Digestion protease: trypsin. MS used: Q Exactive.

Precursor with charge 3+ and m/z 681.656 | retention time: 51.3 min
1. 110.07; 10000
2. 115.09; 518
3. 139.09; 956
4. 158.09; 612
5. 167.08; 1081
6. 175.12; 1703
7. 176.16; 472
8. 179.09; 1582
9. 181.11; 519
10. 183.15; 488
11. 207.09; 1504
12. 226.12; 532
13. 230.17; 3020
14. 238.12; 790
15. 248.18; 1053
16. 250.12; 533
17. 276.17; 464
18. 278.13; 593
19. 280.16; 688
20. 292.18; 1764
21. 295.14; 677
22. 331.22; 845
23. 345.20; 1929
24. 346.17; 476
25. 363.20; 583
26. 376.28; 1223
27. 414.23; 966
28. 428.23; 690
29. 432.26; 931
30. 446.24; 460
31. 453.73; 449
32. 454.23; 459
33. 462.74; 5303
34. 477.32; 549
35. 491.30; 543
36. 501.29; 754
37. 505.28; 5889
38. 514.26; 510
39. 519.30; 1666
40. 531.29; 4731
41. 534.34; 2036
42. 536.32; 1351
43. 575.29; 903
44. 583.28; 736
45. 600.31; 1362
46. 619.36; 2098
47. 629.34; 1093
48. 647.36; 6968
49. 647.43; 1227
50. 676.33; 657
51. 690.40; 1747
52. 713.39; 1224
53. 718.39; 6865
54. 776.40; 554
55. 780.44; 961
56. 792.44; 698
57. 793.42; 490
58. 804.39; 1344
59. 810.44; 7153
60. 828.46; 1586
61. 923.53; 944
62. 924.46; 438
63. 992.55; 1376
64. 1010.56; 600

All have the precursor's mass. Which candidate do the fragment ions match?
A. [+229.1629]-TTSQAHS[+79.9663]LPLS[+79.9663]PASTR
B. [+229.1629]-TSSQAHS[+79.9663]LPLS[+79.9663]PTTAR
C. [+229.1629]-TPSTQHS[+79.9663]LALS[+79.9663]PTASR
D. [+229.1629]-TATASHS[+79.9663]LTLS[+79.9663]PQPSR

A, i.e. [+229.1629]-TTSQAHS[+79.9663]LPLS[+79.9663]PASTR.

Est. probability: 99%
Peaks accounted for: 110.07 is Imm-H; 158.09 is y1-NH3; 175.12 is y1; 230.17 is intact tag; 276.17 is y2; 331.22 is b1; 346.17 is y3-NH3; 363.20 is y3; 428.23 is b6 2+; 432.26 is b2; 462.74 is b7-H3PO4 2+; 491.30 is a3; 501.29 is b3-H2O; 514.26 is y5-NH3; 519.30 is b3; 531.29 is y5; 600.31 is y6-H3PO4; 619.36 is a4; 629.34 is b4-H2O; 647.36 is b4; 690.40 is a5; 713.39 is y7-H3PO4; 718.39 is b5; 810.44 is y8-H3PO4; 923.53 is y9-H3PO4